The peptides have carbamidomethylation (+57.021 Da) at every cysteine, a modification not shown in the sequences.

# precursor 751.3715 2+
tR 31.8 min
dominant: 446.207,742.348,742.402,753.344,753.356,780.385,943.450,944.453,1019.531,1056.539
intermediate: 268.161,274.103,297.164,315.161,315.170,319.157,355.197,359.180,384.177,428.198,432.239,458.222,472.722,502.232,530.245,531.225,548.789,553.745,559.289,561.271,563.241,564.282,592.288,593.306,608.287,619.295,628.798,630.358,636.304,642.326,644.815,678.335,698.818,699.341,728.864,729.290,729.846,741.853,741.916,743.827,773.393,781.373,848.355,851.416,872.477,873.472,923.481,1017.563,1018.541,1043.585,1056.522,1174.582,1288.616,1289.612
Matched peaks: b3 315.170, b4-H2O 428.198, b4 446.207, b5 559.289, y10-NH3^2+ 636.304, y10^2+ 644.815, y6 780.385, y7 943.450, y7 M+1 944.453, y8 1056.539, y10 1288.616, y10 M+1 1289.612
Peptide matches:
1. NVTMIYENNIYK | 90%
Modified residues: none
Formula: C67H104N16O21S
Explained intensity: 26%
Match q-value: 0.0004
Measured neutral mass: 1500.728 Da

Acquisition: The sample was prepared from Flavobacterium sp. F52. Sample details: material: whole cells; medium: minimal A medium with glucose. Enzyme: trypsin. The measurements were made on Orbitrap Fusion.